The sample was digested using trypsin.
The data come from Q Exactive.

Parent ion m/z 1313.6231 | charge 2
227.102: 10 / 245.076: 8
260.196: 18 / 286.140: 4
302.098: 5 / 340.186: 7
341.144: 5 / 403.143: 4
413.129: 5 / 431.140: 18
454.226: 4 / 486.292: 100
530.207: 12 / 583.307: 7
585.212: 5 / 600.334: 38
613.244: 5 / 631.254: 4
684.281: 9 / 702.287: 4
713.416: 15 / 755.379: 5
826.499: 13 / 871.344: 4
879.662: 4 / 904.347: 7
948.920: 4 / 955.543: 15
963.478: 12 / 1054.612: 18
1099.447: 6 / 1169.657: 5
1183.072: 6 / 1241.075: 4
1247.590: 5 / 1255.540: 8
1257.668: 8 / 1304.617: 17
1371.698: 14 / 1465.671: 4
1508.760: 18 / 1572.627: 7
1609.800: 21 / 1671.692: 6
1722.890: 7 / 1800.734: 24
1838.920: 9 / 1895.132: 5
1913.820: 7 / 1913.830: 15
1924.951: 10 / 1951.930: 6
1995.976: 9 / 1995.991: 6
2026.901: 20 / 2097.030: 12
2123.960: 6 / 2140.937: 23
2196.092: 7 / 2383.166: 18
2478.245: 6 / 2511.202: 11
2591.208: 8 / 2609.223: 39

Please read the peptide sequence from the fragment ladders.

A precursor at m/z 1313.6231 with charge 2+ means a neutral mass of 2625.232 Da.

Reading from the C-terminal end, the y series starts at water plus a proton (19.018):
y2 260.196: +241.178 = a gap that could be K + L/I
y4 486.292: +226.096 = a gap that could be E + P
y5 600.334: +114.042 = N
y6 713.416: +113.082 = L/I
y7 826.499: +113.083 = L/I
y8 955.543: +129.044 = E
y9 1054.612: +99.069 = V
y ion 1371.698: +317.086 = an unassigned stretch
y ion 1508.760: +137.062 = H
y ion 1609.800: +101.040 = T
y ion 1722.890: +113.090 = L/I
y ion 1924.951: +202.061 = a gap that could be A + M, or C + V, or D + S
y ion 1995.991: +71.040 = A
y ion 2097.030: +101.039 = T
y ion 2196.092: +99.062 = V
y ion 2511.202: +315.110 = a gap that could be E + W
From the last y ion up to MH+: 115.04 = D

Stepping through the b ions from the N-terminus, beginning from a proton (1.007):
b2 245.076: +244.069 = a gap that could be D + E, or M(+15.99) + P
b3 302.098: +57.022 = G
b4 431.140: +129.042 = E
b5 530.207: +99.067 = V
b6 631.254: +101.047 = T
b7 702.287: +71.033 = A
b9 904.347: +202.060 = a gap that could be A + M, or C + V, or D + S
b ion 1255.540: +351.193 = an unassigned stretch
b ion 1572.627: +317.087 = an unassigned stretch
b ion 1671.692: +99.065 = V
b ion 1800.734: +129.042 = E
b ion 1913.820: +113.086 = L/I
b ion 2026.901: +113.081 = L/I
b ion 2140.937: +114.036 = N

From b 245.076, y 2511.202 and the neutral mass: 129.03 = E

Sequence with mass gaps: DEGEVTA[202.060 Da]LTH[317.087 Da]VELLN[226.096 Da][241.178 Da]. I and L are not distinguished.

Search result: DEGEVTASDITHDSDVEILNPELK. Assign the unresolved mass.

The gap of 202.060 is SD, calculated 202.059.
The gap of 317.087 is DSD, calculated 317.086.
The gap of 226.096 is PE, calculated 226.095.
The gap of 241.178 is LK, calculated 241.179.
Calculated mass 2625.229 Da; observed 2625.232 Da.

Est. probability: 99%
Peak identities: 260.196 = y2 +LK; 486.292 = y4 +PE; 600.334 = y5 +N; 713.416 = y6 +L; 826.499 = y7 +I; 955.543 = y8 +E; 1054.612 = y9 +V; 1371.698 = y12 +DSD; 1508.760 = y13 +H; 1609.800 = y14 +T; 1722.890 = y15 +I; 1924.951 = y17 +SD; 1995.991 = y18 +A; 2097.030 = y19 +T; 2196.092 = y20 +V; 2511.202 = y23 +EGE; 245.076 = b2 +DE; 302.098 = b3 +G; 431.140 = b4 +E; 530.207 = b5 +V; 631.254 = b6 +T; 702.287 = b7 +A; 904.347 = b9 +SD; 1255.540 = b12 +ITH; 1572.627 = b15 +DSD; 1671.692 = b16 +V; 1800.734 = b17 +E; 1913.820 = b18 +I; 2026.901 = b19 +L; 2140.937 = b20 +N; 583.307 = y5-17; 1183.072 = y22-17^2+; 1247.590 = y23-17^2+; 413.129 = b4-18; 613.244 = b6-18; 684.281 = b7-18; 403.143 = a4; 1304.617 = prec-18^2+; 227.102 = internal-PE; 286.140 = internal-GEV; 340.186 = internal-PEL; 341.144 = internal-NPE; 454.226 = internal-LNPE